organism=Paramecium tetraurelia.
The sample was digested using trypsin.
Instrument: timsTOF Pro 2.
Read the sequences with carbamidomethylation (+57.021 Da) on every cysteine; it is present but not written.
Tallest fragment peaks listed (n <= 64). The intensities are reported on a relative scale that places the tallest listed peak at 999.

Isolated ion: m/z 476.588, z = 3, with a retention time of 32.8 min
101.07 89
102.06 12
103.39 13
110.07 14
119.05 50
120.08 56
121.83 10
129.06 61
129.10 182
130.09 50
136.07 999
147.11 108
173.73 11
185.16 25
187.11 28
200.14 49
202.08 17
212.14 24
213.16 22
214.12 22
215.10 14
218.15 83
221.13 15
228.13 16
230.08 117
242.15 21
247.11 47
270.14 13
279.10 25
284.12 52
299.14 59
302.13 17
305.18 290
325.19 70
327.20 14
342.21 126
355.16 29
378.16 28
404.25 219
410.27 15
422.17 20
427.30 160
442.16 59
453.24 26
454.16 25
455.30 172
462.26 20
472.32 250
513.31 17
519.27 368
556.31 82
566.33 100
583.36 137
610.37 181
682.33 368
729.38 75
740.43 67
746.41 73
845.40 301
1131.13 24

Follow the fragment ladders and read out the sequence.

Neutral precursor mass: 1426.742 Da, from m/z 476.588 at charge 3+.

We read the y series from the C-terminus, starting from water plus a proton (19.018):
y1 147.11: +128.09 = K
y2 218.15: +71.04 = A
y3 305.18: +87.03 = S
y4 404.25: +99.07 = V
y5 519.27: +115.02 = D
y6 682.33: +163.06 = Y
y7 845.40: +163.07 = Y
From the last y ion to the whole peptide (MH+): 582.35 = an unresolved gap

The b ladder begins at 1.007 (a proton) and is read from the N-terminus:
b? 342.21: +341.20 = an unresolved gap
b? 455.30: +113.09 = L/I
b? 583.36: +128.06 = Q
b? 746.41: +163.05 = Y

Partial sequence: {341.20}LQYYDVSAK. Mass does not tell L from I, so L stands for either.

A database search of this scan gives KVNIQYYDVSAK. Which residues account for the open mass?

Gap 341.20 -> KVN (341.206)
Total: 1426.746 Da calculated, 1426.742 Da from the precursor.

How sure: very high, 99%
Marked peaks: [(136.07, "Y immonium"), (519.27, "y5"), (682.33, "y6"), (845.40, "y7"), (305.18, "y3"), (404.25, "y4"), (129.10, "y1-H2O"), (455.30, "b4"), (427.30, "a4"), (583.36, "b5"), (342.21, "b3"), (147.11, "y1"), (566.33, "b5-NH3"), (101.07, "Q immonium"), (218.15, "y2"), (729.38, "b6-NH3"), (746.41, "b6"), (325.19, "b3-NH3"), (442.16, "YYD internal"), (284.12, "DVS-H2O internal"), (130.09, "y1-NH3"), (200.14, "y2-H2O"), (378.16, "YDV internal"), (187.11, "VS internal"), (279.10, "YD internal"), (214.12, "VN internal"), (242.15, "IQ internal"), (302.13, "DVS internal"), (228.13, "NI internal"), (327.20, "VNI internal"), (215.10, "DV internal")]